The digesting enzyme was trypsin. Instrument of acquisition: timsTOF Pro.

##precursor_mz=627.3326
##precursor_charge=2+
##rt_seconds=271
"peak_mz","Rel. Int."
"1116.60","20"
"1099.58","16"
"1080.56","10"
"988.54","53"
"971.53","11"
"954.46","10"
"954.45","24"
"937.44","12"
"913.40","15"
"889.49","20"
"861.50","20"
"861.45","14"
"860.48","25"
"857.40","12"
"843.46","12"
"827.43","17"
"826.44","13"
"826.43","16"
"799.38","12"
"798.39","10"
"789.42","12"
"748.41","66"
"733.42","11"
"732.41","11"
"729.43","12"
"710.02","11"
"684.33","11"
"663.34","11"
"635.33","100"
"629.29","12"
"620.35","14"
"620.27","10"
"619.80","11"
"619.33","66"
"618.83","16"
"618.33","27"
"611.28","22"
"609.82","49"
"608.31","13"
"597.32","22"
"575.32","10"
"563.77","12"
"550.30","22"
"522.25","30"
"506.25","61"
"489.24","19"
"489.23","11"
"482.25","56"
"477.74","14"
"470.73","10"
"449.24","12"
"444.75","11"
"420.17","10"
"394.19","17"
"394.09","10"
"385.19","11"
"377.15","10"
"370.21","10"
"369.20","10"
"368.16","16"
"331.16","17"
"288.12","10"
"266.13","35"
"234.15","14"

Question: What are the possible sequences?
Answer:
1) HQQQIIGTNSK (prob. 0.99)

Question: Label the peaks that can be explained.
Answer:
- b5, 635.33
- y6, 619.33
- b6, 748.41
- y5, 506.25
- y9, 988.54
- b2, 266.13
- b4, 522.25
- prec-18^2, 618.33
- y8, 860.48
- y10, 1116.60
- y3-17, 331.16
- b3, 394.19
- y10-17, 1099.58
- prec-17^2, 618.83
- y2, 234.15
- y8-17, 843.46
- y4, 449.24
- y9-17, 971.53
- b8-18^2, 444.75
- y5-17, 489.23
- y7, 732.41

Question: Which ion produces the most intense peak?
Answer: That's b5 at m/z 635.33, in other words the first 5 residues (HQQQI), charge 1+.